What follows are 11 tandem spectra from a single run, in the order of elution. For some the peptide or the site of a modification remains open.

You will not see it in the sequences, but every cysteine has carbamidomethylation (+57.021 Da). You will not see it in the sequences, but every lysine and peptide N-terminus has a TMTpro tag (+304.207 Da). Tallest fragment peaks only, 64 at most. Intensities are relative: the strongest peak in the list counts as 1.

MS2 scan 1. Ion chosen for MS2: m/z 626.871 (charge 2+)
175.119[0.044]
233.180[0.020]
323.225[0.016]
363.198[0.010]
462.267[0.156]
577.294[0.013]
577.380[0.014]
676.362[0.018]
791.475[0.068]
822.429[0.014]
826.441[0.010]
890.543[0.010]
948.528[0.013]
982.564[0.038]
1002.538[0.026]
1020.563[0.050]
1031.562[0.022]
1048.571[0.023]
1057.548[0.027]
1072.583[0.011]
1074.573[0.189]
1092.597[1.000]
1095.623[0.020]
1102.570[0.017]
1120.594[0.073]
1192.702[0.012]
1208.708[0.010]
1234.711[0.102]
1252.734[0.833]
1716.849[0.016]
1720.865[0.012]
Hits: not identified

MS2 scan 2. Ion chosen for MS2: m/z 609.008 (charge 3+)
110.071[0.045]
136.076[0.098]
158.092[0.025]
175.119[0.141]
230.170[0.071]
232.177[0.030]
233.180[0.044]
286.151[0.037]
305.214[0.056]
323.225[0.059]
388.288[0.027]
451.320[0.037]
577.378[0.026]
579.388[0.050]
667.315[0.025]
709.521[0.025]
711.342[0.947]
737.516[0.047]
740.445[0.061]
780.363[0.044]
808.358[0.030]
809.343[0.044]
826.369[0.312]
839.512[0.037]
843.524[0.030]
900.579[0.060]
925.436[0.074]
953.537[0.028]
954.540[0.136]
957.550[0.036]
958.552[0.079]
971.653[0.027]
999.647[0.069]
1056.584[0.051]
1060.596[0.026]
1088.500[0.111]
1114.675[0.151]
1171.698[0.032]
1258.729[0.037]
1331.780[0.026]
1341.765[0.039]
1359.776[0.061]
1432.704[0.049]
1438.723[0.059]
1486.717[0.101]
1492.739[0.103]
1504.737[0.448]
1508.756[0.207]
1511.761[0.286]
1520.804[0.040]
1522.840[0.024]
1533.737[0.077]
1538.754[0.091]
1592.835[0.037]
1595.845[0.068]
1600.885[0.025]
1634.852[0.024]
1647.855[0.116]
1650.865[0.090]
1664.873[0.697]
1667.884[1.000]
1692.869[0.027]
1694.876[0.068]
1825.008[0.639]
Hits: unknown

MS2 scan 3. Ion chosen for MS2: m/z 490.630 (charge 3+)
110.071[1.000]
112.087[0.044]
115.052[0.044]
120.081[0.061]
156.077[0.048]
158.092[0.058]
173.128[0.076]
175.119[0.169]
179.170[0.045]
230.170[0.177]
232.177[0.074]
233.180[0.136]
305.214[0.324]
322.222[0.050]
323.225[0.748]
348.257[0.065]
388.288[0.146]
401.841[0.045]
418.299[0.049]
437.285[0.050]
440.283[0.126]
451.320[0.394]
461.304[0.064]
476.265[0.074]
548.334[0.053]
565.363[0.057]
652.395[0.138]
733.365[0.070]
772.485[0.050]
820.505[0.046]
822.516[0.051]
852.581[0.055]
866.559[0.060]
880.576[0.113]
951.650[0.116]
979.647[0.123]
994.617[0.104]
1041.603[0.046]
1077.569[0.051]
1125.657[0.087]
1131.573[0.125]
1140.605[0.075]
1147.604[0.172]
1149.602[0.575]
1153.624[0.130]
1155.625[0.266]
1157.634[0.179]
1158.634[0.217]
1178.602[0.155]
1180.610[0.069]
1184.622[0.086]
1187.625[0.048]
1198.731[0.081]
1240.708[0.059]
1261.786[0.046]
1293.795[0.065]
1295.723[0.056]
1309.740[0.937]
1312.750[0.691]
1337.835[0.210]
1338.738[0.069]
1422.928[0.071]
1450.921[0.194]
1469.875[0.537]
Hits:
1. KAGEMLGR - likely, 65%
Fragment matches: 175.12: y1, 476.27: y4, 733.37: y7, 994.62: b4, 1125.66: b5, 158.09: y1-NH3, 1469.88: precursor, 112.09: R-NH3 immonium, 305.21: whole tag

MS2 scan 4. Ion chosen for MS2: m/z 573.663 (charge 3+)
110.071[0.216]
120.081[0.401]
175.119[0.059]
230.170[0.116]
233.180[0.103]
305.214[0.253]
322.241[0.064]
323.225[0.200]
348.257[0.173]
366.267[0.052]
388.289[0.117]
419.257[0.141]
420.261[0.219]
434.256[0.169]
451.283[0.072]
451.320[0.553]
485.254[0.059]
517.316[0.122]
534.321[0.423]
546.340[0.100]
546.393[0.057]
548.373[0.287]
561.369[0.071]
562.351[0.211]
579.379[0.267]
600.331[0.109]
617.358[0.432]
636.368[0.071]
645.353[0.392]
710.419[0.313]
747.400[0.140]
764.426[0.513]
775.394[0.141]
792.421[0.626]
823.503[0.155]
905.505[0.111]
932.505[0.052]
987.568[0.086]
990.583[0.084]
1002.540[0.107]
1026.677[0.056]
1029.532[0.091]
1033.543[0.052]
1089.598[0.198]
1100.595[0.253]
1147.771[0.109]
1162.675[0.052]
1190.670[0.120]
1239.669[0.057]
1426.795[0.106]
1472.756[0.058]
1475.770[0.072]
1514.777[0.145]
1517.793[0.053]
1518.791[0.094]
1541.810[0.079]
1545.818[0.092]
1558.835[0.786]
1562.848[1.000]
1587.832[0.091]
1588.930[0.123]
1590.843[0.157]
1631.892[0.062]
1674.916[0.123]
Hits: unknown

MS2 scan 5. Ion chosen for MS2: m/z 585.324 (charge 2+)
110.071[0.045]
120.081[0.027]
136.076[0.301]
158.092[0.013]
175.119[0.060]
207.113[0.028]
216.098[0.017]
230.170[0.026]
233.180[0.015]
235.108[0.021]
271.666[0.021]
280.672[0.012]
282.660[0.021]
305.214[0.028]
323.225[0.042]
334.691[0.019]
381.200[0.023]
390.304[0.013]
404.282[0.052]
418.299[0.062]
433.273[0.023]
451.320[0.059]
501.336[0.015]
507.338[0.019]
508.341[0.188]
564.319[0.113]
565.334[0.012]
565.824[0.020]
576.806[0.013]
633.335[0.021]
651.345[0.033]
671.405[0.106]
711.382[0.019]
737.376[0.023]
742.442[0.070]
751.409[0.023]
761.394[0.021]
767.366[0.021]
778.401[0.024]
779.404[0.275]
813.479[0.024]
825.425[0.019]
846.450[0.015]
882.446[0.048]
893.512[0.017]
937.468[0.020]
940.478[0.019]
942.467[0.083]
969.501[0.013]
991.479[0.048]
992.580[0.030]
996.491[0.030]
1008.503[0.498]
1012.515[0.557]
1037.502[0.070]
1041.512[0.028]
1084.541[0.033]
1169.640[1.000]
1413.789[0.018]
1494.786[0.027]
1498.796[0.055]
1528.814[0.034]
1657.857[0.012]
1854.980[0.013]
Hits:
1. QFMNGIR - toss-up, 50%
2. VCFNLGR - long shot, 10%
Fragment matches, assuming the first: 175.12: y1, 737.38: y6, 433.27: b1, 711.38: b3, 825.43: b4, 882.45: b5, 158.09: y1-NH3, 576.81: precursor-NH3++, 1169.64: precursor, 120.08: F immonium, 305.21: whole tag

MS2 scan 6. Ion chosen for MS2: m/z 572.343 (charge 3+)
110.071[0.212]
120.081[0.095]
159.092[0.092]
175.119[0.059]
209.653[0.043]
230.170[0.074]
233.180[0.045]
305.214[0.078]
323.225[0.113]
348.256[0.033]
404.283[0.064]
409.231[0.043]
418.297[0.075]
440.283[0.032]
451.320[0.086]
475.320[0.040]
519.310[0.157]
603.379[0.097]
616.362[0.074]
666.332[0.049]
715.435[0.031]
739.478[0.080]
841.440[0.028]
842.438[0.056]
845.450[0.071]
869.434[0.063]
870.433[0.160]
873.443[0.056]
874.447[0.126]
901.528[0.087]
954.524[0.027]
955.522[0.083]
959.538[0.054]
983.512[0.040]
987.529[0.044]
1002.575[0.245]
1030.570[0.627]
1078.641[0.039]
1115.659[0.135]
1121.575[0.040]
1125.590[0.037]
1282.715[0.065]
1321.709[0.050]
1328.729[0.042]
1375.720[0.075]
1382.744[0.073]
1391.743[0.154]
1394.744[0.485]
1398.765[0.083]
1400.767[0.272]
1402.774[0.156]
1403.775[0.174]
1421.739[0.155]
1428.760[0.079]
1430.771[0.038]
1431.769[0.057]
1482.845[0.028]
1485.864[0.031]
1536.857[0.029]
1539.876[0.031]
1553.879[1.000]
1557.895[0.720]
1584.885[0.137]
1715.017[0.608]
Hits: no peptide assigned

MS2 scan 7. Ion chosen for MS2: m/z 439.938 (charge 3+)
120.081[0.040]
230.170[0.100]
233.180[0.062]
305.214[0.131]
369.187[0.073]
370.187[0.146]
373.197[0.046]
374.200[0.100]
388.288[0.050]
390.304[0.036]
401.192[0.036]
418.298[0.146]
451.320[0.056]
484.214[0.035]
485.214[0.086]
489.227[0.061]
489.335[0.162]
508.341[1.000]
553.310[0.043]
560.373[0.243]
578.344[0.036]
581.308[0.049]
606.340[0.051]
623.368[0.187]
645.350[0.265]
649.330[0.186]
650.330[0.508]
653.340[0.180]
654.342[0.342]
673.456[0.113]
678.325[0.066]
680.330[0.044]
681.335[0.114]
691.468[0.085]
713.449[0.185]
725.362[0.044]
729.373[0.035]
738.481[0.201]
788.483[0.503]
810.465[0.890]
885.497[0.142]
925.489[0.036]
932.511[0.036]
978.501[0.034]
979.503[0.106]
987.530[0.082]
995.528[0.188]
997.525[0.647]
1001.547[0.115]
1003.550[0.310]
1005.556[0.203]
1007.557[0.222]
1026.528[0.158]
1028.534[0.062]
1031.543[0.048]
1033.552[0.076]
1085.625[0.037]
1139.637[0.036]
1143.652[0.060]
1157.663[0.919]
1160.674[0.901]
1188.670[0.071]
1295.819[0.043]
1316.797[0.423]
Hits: no peptide assigned

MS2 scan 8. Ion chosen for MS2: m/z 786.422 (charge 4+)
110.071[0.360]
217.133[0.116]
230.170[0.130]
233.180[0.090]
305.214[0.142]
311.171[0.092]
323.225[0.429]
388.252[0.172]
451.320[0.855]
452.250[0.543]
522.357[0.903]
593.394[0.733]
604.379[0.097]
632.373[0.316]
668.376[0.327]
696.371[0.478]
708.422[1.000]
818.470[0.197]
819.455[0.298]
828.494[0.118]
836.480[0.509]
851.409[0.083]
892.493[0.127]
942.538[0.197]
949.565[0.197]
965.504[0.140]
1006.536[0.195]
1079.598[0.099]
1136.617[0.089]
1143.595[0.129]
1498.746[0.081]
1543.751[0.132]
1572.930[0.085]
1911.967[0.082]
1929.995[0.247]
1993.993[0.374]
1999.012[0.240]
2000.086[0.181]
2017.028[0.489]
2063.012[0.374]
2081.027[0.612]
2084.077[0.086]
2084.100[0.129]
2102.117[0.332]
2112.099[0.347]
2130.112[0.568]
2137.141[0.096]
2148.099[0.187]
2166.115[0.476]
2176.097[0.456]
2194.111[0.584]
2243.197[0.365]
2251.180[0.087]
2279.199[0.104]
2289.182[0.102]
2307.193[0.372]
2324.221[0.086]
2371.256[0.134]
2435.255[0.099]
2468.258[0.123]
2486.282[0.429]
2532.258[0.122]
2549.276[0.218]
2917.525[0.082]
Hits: unidentified

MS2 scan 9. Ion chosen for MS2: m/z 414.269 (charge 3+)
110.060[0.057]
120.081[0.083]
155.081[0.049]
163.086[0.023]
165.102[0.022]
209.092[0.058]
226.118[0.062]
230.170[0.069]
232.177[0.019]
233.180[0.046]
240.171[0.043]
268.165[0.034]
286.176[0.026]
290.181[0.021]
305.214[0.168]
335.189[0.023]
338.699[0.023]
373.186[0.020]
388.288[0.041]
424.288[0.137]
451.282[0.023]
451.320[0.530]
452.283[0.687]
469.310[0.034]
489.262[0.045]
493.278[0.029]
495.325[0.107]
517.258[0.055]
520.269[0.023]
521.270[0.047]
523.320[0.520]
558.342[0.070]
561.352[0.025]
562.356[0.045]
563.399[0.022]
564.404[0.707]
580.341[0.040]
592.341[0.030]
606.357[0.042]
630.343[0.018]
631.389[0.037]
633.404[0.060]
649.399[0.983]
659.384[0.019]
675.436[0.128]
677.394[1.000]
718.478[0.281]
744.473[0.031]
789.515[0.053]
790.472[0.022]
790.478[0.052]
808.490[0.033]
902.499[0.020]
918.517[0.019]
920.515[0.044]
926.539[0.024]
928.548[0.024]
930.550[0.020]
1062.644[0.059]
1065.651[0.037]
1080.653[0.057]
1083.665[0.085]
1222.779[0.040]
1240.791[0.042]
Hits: unidentified

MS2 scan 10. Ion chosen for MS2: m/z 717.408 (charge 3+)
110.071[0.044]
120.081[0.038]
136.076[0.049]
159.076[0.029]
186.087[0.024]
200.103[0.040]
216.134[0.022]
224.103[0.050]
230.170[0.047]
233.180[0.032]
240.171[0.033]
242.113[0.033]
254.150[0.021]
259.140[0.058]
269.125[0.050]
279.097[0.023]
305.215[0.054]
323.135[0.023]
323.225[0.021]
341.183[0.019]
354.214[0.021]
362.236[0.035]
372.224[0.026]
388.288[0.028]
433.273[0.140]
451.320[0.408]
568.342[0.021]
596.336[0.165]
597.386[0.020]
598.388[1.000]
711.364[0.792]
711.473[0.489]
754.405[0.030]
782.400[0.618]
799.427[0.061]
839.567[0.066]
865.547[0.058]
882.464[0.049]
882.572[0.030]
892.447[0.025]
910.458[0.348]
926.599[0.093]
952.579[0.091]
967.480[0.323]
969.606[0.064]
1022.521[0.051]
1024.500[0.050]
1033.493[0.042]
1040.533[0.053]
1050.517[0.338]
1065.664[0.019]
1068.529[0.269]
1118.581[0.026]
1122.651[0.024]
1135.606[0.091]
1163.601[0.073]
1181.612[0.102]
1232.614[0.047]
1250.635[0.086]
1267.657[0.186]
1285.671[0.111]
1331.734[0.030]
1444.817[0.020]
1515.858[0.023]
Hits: unassigned

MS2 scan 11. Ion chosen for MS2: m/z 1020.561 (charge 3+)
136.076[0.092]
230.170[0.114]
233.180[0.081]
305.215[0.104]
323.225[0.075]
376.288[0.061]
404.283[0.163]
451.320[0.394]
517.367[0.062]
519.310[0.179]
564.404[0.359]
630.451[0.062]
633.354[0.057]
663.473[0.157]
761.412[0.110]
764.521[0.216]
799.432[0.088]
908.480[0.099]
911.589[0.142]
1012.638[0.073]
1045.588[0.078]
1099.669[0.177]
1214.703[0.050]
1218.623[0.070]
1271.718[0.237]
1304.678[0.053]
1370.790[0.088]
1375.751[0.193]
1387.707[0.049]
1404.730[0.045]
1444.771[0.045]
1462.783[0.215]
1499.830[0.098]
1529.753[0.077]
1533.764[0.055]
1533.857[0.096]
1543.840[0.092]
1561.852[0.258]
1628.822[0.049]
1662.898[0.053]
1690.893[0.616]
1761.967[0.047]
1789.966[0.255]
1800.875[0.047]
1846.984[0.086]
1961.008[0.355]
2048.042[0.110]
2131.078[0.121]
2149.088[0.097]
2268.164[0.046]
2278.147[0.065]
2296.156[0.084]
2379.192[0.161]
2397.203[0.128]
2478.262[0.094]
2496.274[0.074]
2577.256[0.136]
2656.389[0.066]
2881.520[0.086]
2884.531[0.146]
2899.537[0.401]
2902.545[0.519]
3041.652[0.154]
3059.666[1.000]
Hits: no reliable match

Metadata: The sample originates from Rattus norvegicus. Experimental condition: material: hippocampus; time: aged (70 weeks old at start); tmt mix: ethanol gavage and water gavage rats; fraction: 10. Digestion was done with trypsin. MS used: Q Exactive HF.